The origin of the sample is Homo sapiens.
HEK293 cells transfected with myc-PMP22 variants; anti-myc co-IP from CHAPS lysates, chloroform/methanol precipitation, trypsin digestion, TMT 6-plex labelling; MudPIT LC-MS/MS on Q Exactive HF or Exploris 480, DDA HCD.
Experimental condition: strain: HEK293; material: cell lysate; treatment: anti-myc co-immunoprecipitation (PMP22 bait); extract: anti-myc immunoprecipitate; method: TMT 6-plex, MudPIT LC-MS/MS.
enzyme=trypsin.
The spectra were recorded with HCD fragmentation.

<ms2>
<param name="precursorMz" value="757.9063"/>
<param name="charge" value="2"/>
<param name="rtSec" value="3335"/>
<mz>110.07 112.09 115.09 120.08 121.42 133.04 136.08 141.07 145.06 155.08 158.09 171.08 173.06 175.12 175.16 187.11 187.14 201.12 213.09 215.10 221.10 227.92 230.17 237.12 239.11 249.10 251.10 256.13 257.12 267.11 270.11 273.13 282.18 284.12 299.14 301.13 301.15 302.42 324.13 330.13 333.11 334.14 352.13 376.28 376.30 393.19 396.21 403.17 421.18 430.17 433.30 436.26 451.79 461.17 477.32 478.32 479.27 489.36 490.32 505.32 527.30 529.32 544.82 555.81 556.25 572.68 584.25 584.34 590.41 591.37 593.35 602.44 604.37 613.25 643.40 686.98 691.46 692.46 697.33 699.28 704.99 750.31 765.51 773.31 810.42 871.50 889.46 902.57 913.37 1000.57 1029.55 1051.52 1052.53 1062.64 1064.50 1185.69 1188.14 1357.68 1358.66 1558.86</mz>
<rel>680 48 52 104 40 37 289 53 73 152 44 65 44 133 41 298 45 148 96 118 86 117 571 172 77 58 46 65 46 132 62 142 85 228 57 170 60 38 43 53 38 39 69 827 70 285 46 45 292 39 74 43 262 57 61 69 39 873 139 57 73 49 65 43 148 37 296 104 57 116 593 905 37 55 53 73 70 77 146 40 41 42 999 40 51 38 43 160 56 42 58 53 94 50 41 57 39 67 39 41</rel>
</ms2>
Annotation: immonium H (110.07), immonium Y (136.08), PG internal (155.08), a2 (187.11), DP internal (213.09), b2 (215.10), tag ion (230.17), EH-CO internal (239.11), EH-H2O internal (249.10), EH internal (267.11), DPG internal (270.11), HY-CO internal (273.13), PGE internal (284.12), HY internal (301.13), GEH internal (324.13), b3 (330.13), y1 (376.28), PGEH internal (421.18), EHY internal (430.17), y5++ (451.79), y2 (489.36), HYIL internal (527.30), y7++ (544.82), PGEHY internal (584.25), y8-H2O++ (584.34), y8++ (593.35), y3 (602.44), b6 (613.25), PGEHYI internal (697.33), b7 (750.31), y4 (765.51), y5 (902.57), b8 (913.37), y8 (1185.69)
First choice: DVDPGEHYILK[TMT6plex]
Reliability: high, 99%
Elemental formula: C66[13C]4H108N15[15N]O21
Calculated monoisotopic mass: 1513.7979 Da
Protein's organism: Homo sapiens
Measured neutral mass: 1513.798 Da
Order not shown by the fragments: D1-V2, G5-E6